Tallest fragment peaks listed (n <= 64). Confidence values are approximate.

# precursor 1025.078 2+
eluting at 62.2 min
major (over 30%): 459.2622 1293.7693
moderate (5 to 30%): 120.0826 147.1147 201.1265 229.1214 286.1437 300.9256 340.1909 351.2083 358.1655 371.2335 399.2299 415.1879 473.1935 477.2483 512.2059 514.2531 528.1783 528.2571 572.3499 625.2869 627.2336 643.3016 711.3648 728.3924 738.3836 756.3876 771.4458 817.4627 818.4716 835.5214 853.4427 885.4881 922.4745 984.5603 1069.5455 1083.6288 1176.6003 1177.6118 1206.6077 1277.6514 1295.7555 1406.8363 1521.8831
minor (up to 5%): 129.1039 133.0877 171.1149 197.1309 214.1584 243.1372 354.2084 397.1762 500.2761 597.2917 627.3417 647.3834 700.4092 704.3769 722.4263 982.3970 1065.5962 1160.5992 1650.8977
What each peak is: 1293.7693 y12 | 459.2622 y4 | 643.3016 b6 | 286.1437 b3 | 984.5603 y9 | 756.3876 b7 | 885.4881 y8 | 625.2869 b6-H2O | 399.2299 b4 | 371.2335 a4 | 358.1655 int(DIE) | 572.3499 y5 | 201.1265 int(LD-CO) | 1083.6288 y10 | 473.1935 int(DIED) | 728.3924 a7 | 1521.8831 y14 | 738.3836 b7-H2O | 147.1147 y1 | 229.1214 int(LD) | 771.4458 y7 | 853.4427 b8 | 647.3834 y12++ | 171.1149 b2 | 700.4092 y6 | 129.1039 y1-H2O | 243.1372 int(IE) | 1065.5962 b10
Best hit: GLDIEDLPLVVNAQIPQSK
P(correct): 0.50
Alternatives: GLDIEDLPLVVNAQLPQSK (0.50)

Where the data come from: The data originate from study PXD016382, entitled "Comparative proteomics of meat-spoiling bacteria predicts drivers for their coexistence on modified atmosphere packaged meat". Recorded for this sample: material: bacterial cells; medium: meat simulation medium; time: exponential growth phase. Proteolytic enzyme: trypsin. Fragmentation: HCD; instrument: Q Exactive HF-X.